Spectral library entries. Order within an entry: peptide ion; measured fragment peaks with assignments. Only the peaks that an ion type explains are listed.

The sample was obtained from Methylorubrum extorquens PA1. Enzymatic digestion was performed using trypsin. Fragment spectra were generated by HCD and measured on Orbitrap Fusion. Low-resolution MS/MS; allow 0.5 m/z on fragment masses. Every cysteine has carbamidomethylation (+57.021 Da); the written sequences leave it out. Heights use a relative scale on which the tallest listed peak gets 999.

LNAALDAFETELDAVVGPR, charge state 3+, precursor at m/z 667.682
120.2 507 imm F
175.1 271 y1
228.0 550 b2
272.1 203 y2
299.1 359 b3
300.0 442 y6^2 or b6^2
329.1 857 y3
370.2 479 b4
428.2 999 y4
429.1 214 y4+i
483.2 411 b5
527.4 478 y5
598.3 695 y6 or b6
713.5 971 y7
714.4 428 y7+i
816.5 131 b8 or y15^2
826.5 755 y8
955.7 273 y9
Assignment confidence: high

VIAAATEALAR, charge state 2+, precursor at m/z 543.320
175.2 221 y1
185.1 999 a2
213.2 910 b2
284.3 210 b3
337.1 120 b4-H2O
355.1 256 b4
430.2 322 y4
559.4 105 y5
660.5 337 y6
731.4 623 y7
802.4 410 y8
873.6 993 y9
874.5 341 y9+i
Assignment confidence: high

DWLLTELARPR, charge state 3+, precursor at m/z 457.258
157.1 198 y1-H2O
159.1 73 imm W
175.1 48 y1
272.1 78 y2
274.0 358 a2
284.0 109 b2-H2O
302.1 179 b2
306.7 95 y5^2
421.9 262 y7^2
478.5 623 y8^2
499.4 43 y4
535.0 999 y9^2
842.6 25 y7
Assignment confidence: high

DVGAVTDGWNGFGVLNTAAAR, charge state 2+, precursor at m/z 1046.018
175.1 415 y1
187.1 379 a2
215.1 158 b2
228.2 277 y2-H2O
246.2 365 y2
272.1 630 b3
315.2 247 a4
317.1 449 y3
343.2 939 b4
388.2 325 y4
414.2 231 a5
442.3 403 b5
489.2 152 y5
543.4 155 b6
603.4 277 y6
640.4 121 b7-H2O
715.3 215 b8
716.6 999 y7
872.5 702 y9
1076.7 453 y11
1077.7 360 y11+i
1190.6 245 y12
Assignment confidence: high

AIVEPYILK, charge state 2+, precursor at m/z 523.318
129.2 61 y1-H2O
136.2 53 imm Y
147.2 38 y1
157.1 999 a2
185.2 469 b2
260.2 52 y2
284.1 69 b3
373.2 56 y3
536.5 25 y4
616.4 33 y5-NH3
633.5 628 y5
634.4 105 y5+i
744.5 103 y6-H2O
762.5 160 y6
763.6 30 y6+i
861.5 486 y7
862.6 130 y7+i
Assignment confidence: high

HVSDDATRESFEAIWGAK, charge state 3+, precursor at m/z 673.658
120.2 199 imm F
130.2 294 y1-NH3
147.1 153 y1
209.1 599 a2
237.1 405 b2
275.1 157 y3
439.3 154 b4
461.2 455 y4
628.3 173 y17^3 or y6-NH3
688.3 167 b12^2
723.5 392 b13^2
733.5 203 y13^2
779.9 310 b14^2
790.8 693 y14^2
848.4 404 y15^2
891.9 999 y16^2
901.4 435 b16^2
941.7 771 y17^2
Assignment confidence: high